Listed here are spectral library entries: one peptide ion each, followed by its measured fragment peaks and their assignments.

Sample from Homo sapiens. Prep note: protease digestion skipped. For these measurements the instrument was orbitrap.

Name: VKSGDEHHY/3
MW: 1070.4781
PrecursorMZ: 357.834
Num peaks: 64
84.045 7 E-H2O immonium
84.082 66 K-NH3 immonium
86.097 44
88.040 4 D immonium
91.059 4
101.108 3 K immonium
102.055 6 E immonium
110.072 54 H immonium
115.087 2
117.066 7
129.103 100
132.102 8
134.061 3
136.062 9
136.076 27 Y immonium
145.061 9
151.040 3
156.077 3
165.055 8
168.066 8
179.035 3
182.081 10 y1
196.061 10
197.129 4
201.123 3
218.491 3
228.171 3 b2
255.171 2
260.089 4 int(SGD)
267.109 2
275.125 5
284.119 6 y4-H2O²⁺
287.010 3
296.161 3
310.159 4
319.141 18 y2
325.213 21
342.559 4
360.030 5
379.150 4 y6²⁺
380.186 5
386.159 3
395.215 2
415.274 2
422.665 6 y7²⁺
456.199 7 y3
470.789 4
479.795 10
486.711 2 y8²⁺
526.190 5
567.232 3 y4-H2O
585.241 4 y4
635.255 5
654.284 11
663.249 6
688.328 15
700.271 5 y5
706.334 11
715.133 13
757.291 7 y6
777.373 7
826.309 3 y7-H2O
844.322 12 y7
941.556 2
Assignment confidence: 0.99

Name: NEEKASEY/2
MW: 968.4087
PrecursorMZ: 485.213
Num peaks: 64
70.028 2
70.066 3
72.082 3
84.045 8 E-H2O immonium
84.081 73 K-NH3 immonium
86.097 3
87.056 25 a1
88.040 17
91.055 4
102.056 29 E immonium
110.072 4
129.103 36
130.050 3
136.076 74 Y immonium
157.061 4
165.055 42
171.077 5
181.061 5
182.082 100 y1
185.056 6
189.087 3 int(SE-CO)
198.088 2
199.072 16 int(SE-H2O)
204.049 9
216.099 27 a2
217.083 8 int(SE)
226.083 12 b2-H2O
227.068 3 b2-NH3
240.134 9 int(EK-H2O)
244.093 15 b2
247.108 5
258.145 3 int(EK)
270.109 2
293.114 18 y2-H2O
313.097 2
329.183 7 int(EKA)
331.108 8
339.082 6
373.136 6 b3
397.171 3
398.202 4
416.215 7 int(EKAS)
425.168 4
440.215 3
467.178 4
468.202 5
496.205 3
509.236 4
527.249 7
537.232 2
545.259 5
555.242 4 b5-NH3
565.229 5
572.270 4 b5
597.288 12 y5
621.339 4
656.290 3
694.270 3
708.320 6 y6-H2O
726.332 18 y6
770.329 3 b7-H2O
788.336 3 b7
865.359 3
1225.633 3
Assignment confidence: 0.99

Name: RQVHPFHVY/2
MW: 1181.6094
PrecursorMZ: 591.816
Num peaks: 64
83.061 2
84.045 8 Q-NH3 immonium
84.082 39
86.097 21
87.056 4
88.040 5
101.071 5 Q immonium
102.056 5
110.072 100 H immonium
112.087 5 R-NH3 immonium
115.087 2
120.082 16 F immonium
129.103 36
136.076 33 Y immonium
138.067 2
157.109 4
165.055 10
171.077 4
182.082 17 y1
187.145 2
188.104 4
199.071 4
209.140 11 int(VH-CO)
212.102 2
215.141 2
216.098 9
218.807 3
226.120 2
226.155 8
237.136 15 int(VH)
281.150 4 y2
285.137 3 int(FH)
313.121 2
354.195 6
356.238 3 a3
369.260 3
382.189 10 int(HPF)
384.236 2 b3
412.199 5
418.210 15 y3
429.741 2
438.247 5
453.262 2
464.254 11
475.243 2
481.258 4 int(VHPF)
487.781 2
493.300 8 a4
504.267 3 b4-NH3
521.296 63 b4
565.279 3 y4
619.355 2
662.329 5 y5
737.423 38 a6
748.393 3 b6-NH3
765.417 85 b6
817.365 14
835.370 7
853.380 15
874.480 55 a7
902.473 71 b7
968.405 2
973.550 9 a8
1001.539 13 b8
Assignment confidence: 0.99

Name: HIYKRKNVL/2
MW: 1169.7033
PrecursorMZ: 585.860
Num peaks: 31
84.045 4
84.082 6 K-NH3 immonium
86.097 5 L/I immonium
102.056 3
110.072 49 H immonium
129.103 7
136.076 2 Y immonium
138.066 6
178.134 4
206.129 2
214.119 2 int(NV)
220.116 2
223.156 69 a2
251.151 39 b2
396.202 4 b3-H2O
414.219 1 b3
517.336 2 y8²⁺
576.772 3
629.414 3 y5
757.507 11 y6
761.475 2
789.472 2
807.486 2
902.556 2
903.544 6 y7-NH3
920.574 100 y7
1011.617 8
1033.652 24 y8
1039.619 4 b8
1057.627 3
1170.712 56 precursor
Assignment confidence: 0.99